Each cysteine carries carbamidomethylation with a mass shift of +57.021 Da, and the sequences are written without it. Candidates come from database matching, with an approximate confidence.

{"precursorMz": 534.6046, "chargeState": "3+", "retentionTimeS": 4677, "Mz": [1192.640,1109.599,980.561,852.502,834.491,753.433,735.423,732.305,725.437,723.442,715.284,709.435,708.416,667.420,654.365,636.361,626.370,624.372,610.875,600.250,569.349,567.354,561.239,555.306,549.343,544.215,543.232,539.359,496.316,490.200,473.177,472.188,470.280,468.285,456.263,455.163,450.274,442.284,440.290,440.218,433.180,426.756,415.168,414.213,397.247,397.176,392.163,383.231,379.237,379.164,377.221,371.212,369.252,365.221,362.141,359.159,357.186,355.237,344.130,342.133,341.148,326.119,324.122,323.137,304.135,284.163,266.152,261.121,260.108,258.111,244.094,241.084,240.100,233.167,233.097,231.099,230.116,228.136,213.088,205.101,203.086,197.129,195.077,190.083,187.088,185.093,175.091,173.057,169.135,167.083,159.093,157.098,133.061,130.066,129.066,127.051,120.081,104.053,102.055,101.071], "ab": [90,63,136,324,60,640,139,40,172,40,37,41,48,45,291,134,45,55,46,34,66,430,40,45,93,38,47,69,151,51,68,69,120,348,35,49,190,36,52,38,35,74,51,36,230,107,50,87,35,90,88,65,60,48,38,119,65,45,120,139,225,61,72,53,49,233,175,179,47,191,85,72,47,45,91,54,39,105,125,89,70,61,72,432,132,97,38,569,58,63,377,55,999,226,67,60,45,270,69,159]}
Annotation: [(133.06, "y1"), (190.08, "y2"), (261.12, "y3"), (392.16, "y4"), (197.13, "b2"), (284.16, "b3"), (383.23, "b4"), (496.32, "b5"), (567.35, "b6"), (753.43, "b7"), (852.50, "b8"), (980.56, "b9"), (1109.60, "b10"), (173.06, "y2-NH3"), (244.09, "y3-NH3"), (732.31, "y7-H2O"), (266.15, "b3-H2O"), (365.22, "b4-H2O"), (549.34, "b6-H2O"), (735.42, "b7-H2O"), (834.49, "b8-H2O"), (1192.64, "b11-H2O"), (169.14, "a2"), (355.24, "a4"), (539.36, "a6"), (725.44, "a7"), (129.07, "internal AG"), (157.10, "internal PS-CO"), (167.08, "internal PS-H2O"), (175.09, "internal MA-CO"), (185.09, "internal PS"), (203.09, "internal MA"), (205.10, "internal TM-CO"), (213.09, "internal ET-H2O"), (228.14, "internal VQ"), (230.12, "internal QE-CO"), (231.10, "internal ET"), (233.10, "internal TM"), (240.10, "internal QE-H2O"), (258.11, "internal QE"), (260.11, "internal MAG"), (304.14, "internal TMA"), (341.15, "internal QET-H2O"), (344.13, "internal ETM-H2O"), (359.16, "internal QET"), (362.14, "internal ETM"), (371.21, "internal LAW"), (397.25, "internal PSVL"), (414.21, "internal WVQ"), (433.18, "internal ETMA"), (468.29, "internal PSVLA"), (470.28, "internal VLAW"), (490.20, "internal QETM"), (654.37, "internal PSVLAW"), (101.07, "Q immonium"), (102.06, "E immonium"), (104.05, "M immonium"), (159.09, "W immonium")]
Sequence: VPSVLAWVQETMAGN
Est. probability: 99%
Formula: C71H112N18O22S; Mass error: +0.0 ppm; Intensity explained: 76%; Bond coverage: 13 of 14; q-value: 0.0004; Protein: Haptoglobin (LOC113935937, A0A6J2EZV6); Protein positions: 380-394; Organism: Zalophus californianus; Order not fixed by the main ion series: V1-P2

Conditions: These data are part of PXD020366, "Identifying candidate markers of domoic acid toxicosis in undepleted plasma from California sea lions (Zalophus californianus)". organism=Zalophus californianus. Plasma diluted, reduced (DTT), alkylated (chloroacetamide), LysC/trypsin digested, C18 spin-column cleanup; nanoLC C18 65 min gradient on Orbitrap Fusion Lumos, positive mode, data-dependent HCD, high-resolution MS1 and MS2, label-free MS1 quantification. Experimental condition: material: plasma, undepleted. Digested with trypsin. Data were collected on Orbitrap Fusion Lumos.